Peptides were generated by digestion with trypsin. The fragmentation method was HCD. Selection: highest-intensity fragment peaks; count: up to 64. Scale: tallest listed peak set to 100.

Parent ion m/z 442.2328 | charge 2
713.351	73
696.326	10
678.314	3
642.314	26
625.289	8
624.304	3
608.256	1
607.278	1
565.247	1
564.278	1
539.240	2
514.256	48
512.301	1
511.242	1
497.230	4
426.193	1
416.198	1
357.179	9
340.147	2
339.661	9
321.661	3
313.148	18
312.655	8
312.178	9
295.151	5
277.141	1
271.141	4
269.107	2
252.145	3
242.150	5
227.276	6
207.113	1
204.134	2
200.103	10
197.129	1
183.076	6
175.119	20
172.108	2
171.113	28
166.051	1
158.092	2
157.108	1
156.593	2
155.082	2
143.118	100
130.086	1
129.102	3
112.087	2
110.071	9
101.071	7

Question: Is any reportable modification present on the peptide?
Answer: Negative.

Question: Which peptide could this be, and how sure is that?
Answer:
* GIAQAMHR | confident, 99%

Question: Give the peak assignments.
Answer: 175.12 y_1+; 312.18 y_2+; 514.26 y_4+; 642.31 y_5+; 321.66 y_5++; 713.35 y_6+; 357.18 y_6++; 171.11 b_2+; 242.15 b_3+; 157.11 y_1-H2O+; 158.09 y_1-NH3+; 295.15 y_2-NH3+; 426.19 y_3-NH3+; 497.23 y_4-NH3+; 625.29 y_5-NH3+; 313.15 y_5-NH3++; 696.33 y_6-NH3+; 143.12 a_2+; 172.11 internal AQ-CO; 200.10 internal AQ; 269.11 internal MH; 271.14 internal AQA; 101.07 immonium Q; 110.07 immonium H; 112.09 immonium R-NH3

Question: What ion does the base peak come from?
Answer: At m/z 143.118 the ion is a_2+, which denotes the first 2 residues (GI), charge 1+, minus CO.

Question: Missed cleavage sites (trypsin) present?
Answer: No missed sites.

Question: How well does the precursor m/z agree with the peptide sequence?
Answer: The calculated value is m/z 442.2320, and the resulting error is +1.9 ppm.